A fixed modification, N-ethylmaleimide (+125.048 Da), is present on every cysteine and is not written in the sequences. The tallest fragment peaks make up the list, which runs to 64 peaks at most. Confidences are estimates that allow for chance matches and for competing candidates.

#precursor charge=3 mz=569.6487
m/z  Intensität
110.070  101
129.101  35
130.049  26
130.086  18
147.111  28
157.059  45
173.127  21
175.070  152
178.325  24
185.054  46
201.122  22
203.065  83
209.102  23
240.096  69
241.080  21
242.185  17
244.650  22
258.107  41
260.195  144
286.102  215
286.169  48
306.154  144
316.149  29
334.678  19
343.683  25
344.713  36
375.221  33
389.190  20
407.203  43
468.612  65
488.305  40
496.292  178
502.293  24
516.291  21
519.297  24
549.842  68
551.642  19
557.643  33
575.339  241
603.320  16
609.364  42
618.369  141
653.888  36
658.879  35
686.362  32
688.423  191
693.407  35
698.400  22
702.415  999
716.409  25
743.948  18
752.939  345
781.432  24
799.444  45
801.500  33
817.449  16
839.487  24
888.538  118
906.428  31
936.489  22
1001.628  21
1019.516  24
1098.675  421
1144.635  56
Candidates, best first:
- DSTPAHPLSILSLDLK (99%)
Chemical formula: C76H127N19O25 | Calculated mass: 1705.9251 Da | Mass error: -0.5 ppm | Intensity explained: 81% | Bond coverage: 14 of 15 | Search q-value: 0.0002 | Precursor neutral mass: 1705.924 Da | Stretches of unproven order: D1-S2
Fragment ions:
- 110.07: immonium H
- 129.10: y(1)-H2O
- 130.09: y(1)-NH3
- 147.11: y(1)
- 173.13: int LS-CO
- 175.07: a(2)
- 185.05: b(2)-H2O
- 201.12: int LS
- 203.07: b(2)
- 209.10: int AH
- 242.19: y(2)-H2O
- 260.20: y(2)
- 286.10: b(3)-H2O
- 306.15: int PAH
- 316.15: int SLD
- 344.71: y(6)++
- 375.22: y(3)
- 407.20: int TPAH
- 468.61: y(13)+++
- 488.31: y(4)
- 502.29: y(14)+++
- 516.29: int PAHPL
- 549.84: y(10)++
- 575.34: y(5)
- 603.32: int PAHPLS
- 609.36: y(11)-H2O++
- 618.37: y(11)++
- 653.89: y(12)++
- 688.42: y(6)
- 693.41: y(13)-H2O++
- 702.42: y(13)++
- 752.94: y(14)++
- 801.50: y(7)
- 888.54: y(8)
- 906.43: b(9)
- 1001.63: y(9)
- 1019.52: b(10)
- 1098.68: y(10)

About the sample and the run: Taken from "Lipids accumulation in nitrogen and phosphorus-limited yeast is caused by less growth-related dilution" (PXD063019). Organisms in this study: Yarrowia lipolytica and Rhodotorula toruloides. The sample: strain: IFO0880; material: cells; method: label-free data-dependent acquisition, Orbitrap Fusion Lumos. The protease here was trypsin. The method of fragmentation was HCD.